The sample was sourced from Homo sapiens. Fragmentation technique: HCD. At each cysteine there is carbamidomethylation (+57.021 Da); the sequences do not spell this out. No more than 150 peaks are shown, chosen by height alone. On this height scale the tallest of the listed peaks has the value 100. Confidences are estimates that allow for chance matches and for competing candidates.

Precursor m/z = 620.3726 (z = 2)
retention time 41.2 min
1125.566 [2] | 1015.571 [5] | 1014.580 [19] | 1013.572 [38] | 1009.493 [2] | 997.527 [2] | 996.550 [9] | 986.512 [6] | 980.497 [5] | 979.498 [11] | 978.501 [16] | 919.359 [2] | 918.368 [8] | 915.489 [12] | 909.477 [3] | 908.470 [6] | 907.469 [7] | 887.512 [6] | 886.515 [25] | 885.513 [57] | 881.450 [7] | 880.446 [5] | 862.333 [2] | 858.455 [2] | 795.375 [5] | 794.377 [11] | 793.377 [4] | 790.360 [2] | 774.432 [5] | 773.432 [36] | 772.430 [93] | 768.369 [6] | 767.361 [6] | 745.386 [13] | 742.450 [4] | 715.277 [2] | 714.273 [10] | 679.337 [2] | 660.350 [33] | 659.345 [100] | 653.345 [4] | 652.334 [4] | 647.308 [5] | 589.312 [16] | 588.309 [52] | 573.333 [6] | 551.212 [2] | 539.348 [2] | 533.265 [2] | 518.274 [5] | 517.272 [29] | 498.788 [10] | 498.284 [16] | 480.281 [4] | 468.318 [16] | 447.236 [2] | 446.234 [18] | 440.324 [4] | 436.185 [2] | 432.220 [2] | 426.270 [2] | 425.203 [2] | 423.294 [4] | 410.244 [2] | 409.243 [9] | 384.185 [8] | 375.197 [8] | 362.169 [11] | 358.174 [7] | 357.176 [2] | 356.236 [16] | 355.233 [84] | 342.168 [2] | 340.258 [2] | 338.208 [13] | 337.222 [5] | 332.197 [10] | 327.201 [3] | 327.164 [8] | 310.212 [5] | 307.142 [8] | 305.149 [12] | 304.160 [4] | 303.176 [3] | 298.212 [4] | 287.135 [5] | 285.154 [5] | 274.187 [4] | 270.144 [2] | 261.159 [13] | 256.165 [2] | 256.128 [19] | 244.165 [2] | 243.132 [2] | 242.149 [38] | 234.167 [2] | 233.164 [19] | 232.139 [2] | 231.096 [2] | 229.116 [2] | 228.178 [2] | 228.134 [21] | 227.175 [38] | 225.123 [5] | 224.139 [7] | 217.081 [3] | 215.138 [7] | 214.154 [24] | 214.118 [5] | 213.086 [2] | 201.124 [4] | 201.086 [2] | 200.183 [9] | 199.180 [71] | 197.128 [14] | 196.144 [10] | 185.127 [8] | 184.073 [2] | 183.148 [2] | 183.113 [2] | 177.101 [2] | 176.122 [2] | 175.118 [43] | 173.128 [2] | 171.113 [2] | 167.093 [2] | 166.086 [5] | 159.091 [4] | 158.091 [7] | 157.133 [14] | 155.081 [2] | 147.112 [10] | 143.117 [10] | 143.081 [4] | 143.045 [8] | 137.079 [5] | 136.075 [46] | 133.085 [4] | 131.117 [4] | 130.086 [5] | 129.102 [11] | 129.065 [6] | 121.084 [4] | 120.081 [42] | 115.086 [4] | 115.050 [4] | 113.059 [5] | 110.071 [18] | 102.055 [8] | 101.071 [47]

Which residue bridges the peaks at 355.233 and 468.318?
The distance between the peaks is 113.085, which fits the residue mass of leucine or isoleucine (L/I), 113.084.

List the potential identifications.
1. LIQILAAAAAER (0.99)

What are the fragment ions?
imm Q (101.071) | imm E (102.055) | int AA-CO (115.086) | int AA (143.081) | int LA-CO (157.133) | y1-NH3 (158.091) | y1 (175.118) | y1 iso1 (176.122) | int LA (185.127) | a2 (199.180) | a2 iso1 (200.183) | int AE (201.086) | int AAA (214.118) | int IQ-CO (214.154) | b2 (227.175) | b2 iso1 (228.178) | int IQ (242.149) | int LAA (256.165) | int AAAA (285.154) | y2-NH3 (287.135) | int ILA (298.212) | y2 (304.160) | int LAAA (327.201) | b3-H2O (337.222) | b3-NH3 (338.208) | b3 (355.233) | b3 iso1 (356.236) | y3-NH3 (358.174) | y3 (375.197) | int QILA (426.270) | a4 (440.324) | y4 (446.234) | y4 iso1 (447.236) | b4 (468.318) | y10-H2O 2+ (498.284) | y10-H2O 2+ iso1 (498.788) | y5 (517.272) | y5 iso1 (518.274) | y6 (588.309) | y6 iso1 (589.312) | y7 (659.345) | y7 iso1 (660.350) | y8 (772.430) | y8 iso1 (773.432) | y8 iso2 (774.432) | y9 (885.513) | y9 iso1 (886.515) | y9 iso2 (887.512) | y10-NH3 (996.550) | y10 (1013.572) | y10 iso1 (1014.580)